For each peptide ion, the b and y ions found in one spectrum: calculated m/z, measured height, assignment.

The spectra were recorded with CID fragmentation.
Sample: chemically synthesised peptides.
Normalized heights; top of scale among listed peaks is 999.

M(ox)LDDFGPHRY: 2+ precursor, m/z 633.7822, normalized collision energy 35
182.081  11 (y1)
261.127  160 (b2)
315.161  11 (y5^2+)
338.182  416 (y2)
376.154  191 (b3)
388.696  181 (y6^2+)
446.209  80 (y7^2+)
465.195  1 (b8^2+)
475.241  81 (y3)
491.181  515 (b4)
503.723  151 (y8^2+)
543.245  999 (b9^2+)
560.265  31 (y9^2+)
572.294  402 (y4)
629.315  167 (y5)
638.249  11 (b5)
695.271  60 (b6)
776.384  891 (y6)
792.323  16 (b7)
891.411  341 (y7)
929.382  233 (b8)
1006.438  332 (y8)
1085.483  6 (b9)
1119.522  22 (y9)

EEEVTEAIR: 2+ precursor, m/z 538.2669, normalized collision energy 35
175.119  137 (y1)
259.092  23 (b2)
288.203  142 (y2)
295.169  2 (y5^2+)
344.703  6 (y6^2+)
359.240  296 (y3)
388.135  28 (b3)
409.224  40 (y7^2+)
487.203  37 (b4)
488.283  266 (y4)
588.251  18 (b5)
589.330  999 (y5)
688.399  118 (y6)
717.294  14 (b6)
788.331  13 (b7)
817.441  93 (y7)
901.415  37 (b8)
946.484  2 (y8)

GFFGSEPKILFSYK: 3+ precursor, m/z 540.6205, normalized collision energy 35
199.108  1 (y3^2+)
205.097  152 (b2)
272.642  1 (y4^2+)
310.176  2 (y2)
329.184  3 (y5^2+)
352.166  71 (b3)
385.726  2 (y6^2+)
397.208  3 (y3)
409.187  12 (b4)
425.708  2 (b8^2+)
449.773  1 (y7^2+)
482.250  8 (b9^2+)
496.219  6 (b5)
498.300  51 (y8^2+)
544.277  3 (y4)
562.821  5 (y9^2+)
606.337  52 (y10^2+)
612.327  3 (b11^2+)
625.262  12 (b6)
634.848  299 (y11^2+)
655.843  1 (b12^2+)
657.361  8 (y5)
708.382  999 (y12^2+)
722.314  1 (b7)
737.374  1 (b13^2+)
770.445  4 (y6)
781.916  1 (y13^2+)
850.409  2 (b8)
898.540  1 (y7)
963.493  1 (b9)
995.592  1 (y8)
1076.578  1 (b10)
1310.678  1 (b12)

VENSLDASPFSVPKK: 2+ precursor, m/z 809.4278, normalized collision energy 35
229.118  14 (b2)
275.208  25 (y2)
343.161  53 (b3)
372.261  761 (y3)
430.193  130 (b4)
445.261  8 (y8^2+)
471.329  105 (y4)
538.293  13 (y10^2+)
543.277  77 (b5)
558.361  122 (y5)
638.351  68 (y12^2+)
658.304  193 (b6)
695.372  718 (y13^2+)
705.429  39 (y6)
729.341  58 (b7)
736.375  21 (b14^2+)
759.894  157 (y14^2+)
802.482  505 (y7)
816.373  45 (b8)
889.514  625 (y8)
913.426  7 (b9)
960.551  793 (y9)
1060.495  46 (b10)
1075.578  999 (y10)
1147.527  42 (b11)
1188.662  231 (y11)
1246.595  146 (b12)
1275.694  131 (y12)
1343.648  4 (b13)
1389.737  81 (y13)
1471.743  12 (b14)
1518.780  2 (y14)

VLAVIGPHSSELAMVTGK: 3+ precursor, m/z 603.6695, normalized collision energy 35
213.160  88 (b2)
268.149  5 (y5^2+)
284.197  56 (b3)
305.182  8 (y3)
360.210  17 (y7^2+)
383.265  69 (b4)
394.245  8 (b8^2+)
404.250  8 (y4)
468.247  31 (y9^2+)
481.277  11 (b10^2+)
496.349  76 (b5)
511.763  32 (y10^2+)
535.291  30 (y5)
545.798  22 (b11^2+)
553.371  39 (b6)
580.292  63 (y11^2+)
628.819  55 (y12^2+)
637.859  9 (b13^2+)
650.424  12 (b7)
657.330  238 (y13^2+)
703.379  14 (b14^2+)
713.872  344 (y14^2+)
719.412  28 (y7)
752.913  21 (b15^2+)
763.406  170 (y15^2+)
787.482  9 (b8)
798.924  999 (y16^2+)
803.437  12 (b16^2+)
831.948  23 (b17^2+)
848.455  15 (y8)
855.466  61 (y17^2+)
874.515  1 (b9)
935.487  5 (y9)
961.547  5 (b10)
1022.519  2 (y10)
1090.589  7 (b11)
1203.673  2 (b12)

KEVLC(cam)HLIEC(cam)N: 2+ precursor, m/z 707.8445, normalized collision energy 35
258.145  55 (b2)
293.091  239 (y2)
357.213  102 (b3)
384.197  7 (b6^2+)
393.184  11 (y6^2+)
422.134  123 (y3)
440.739  56 (b7^2+)
470.297  144 (b4)
473.199  17 (y7^2+)
497.281  112 (b8^2+)
535.218  145 (y4)
561.802  210 (b9^2+)
579.276  31 (y9^2+)
630.328  147 (b5)
641.818  999 (b10^2+)
648.302  107 (y5)
767.387  194 (b6)
785.361  213 (y6)
880.471  404 (b7)
945.392  253 (y7)
993.555  970 (b8)
1058.476  137 (y8)
1122.598  431 (b9)
1157.544  96 (y9)
1282.628  30 (b10)
1286.587  97 (y10)

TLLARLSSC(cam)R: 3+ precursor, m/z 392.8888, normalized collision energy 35
168.078  1 (y2^2+)
175.119  2 (y1)
211.594  2 (y3^2+)
215.139  112 (b2)
255.110  1 (y4^2+)
278.184  1 (b5^2+)
311.652  1 (y5^2+)
328.223  13 (b3)
334.726  2 (b6^2+)
335.150  2 (y2)
378.242  6 (b7^2+)
389.703  1 (y6^2+)
399.260  1 (b4)
422.182  4 (y3)
425.222  94 (y7^2+)
481.764  999 (y8^2+)
501.774  1 (b9^2+)
509.214  3 (y4)
538.306  27 (y9^2+)
555.361  2 (b5)
622.298  1 (y5)
668.445  1 (b6)
755.477  1 (b7)

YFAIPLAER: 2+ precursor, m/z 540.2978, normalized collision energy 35
175.119  3 (y1)
293.171  6 (y5^2+)
304.162  7 (y2)
311.139  194 (b2)
349.713  2 (y6^2+)
375.199  8 (y3)
382.176  225 (b3)
385.232  2 (y7^2+)
458.766  6 (y8^2+)
488.283  7 (y4)
495.260  483 (b4)
585.336  999 (y5)
592.313  5 (b5)
698.420  129 (y6)
705.397  7 (b6)
769.457  500 (y7)
776.434  6 (b7)
905.477  5 (b8)
916.525  10 (y8)

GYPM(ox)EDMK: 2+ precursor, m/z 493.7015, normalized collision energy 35
147.113  2 (y1)
221.092  80 (b2)
278.153  36 (y2)
318.145  3 (b3)
383.659  999 (y6^2+)
393.180  4 (y3)
465.180  10 (b4)
465.191  10 (y7^2+)
522.223  4 (y4)
594.223  7 (b5)
669.258  9 (y5)
709.250  16 (b6)
766.311  378 (y6)
840.290  14 (b7)

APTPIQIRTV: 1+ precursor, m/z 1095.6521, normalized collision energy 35
375.235  50 (y3)
480.282  47 (b5)
488.319  81 (y4)
608.340  216 (b6)
616.378  88 (y5)
721.424  208 (b7)
729.462  23 (y6)
826.515  613 (y7)
877.525  999 (b8)
927.562  346 (y8)
978.573  420 (b9)
1024.615  94 (y9)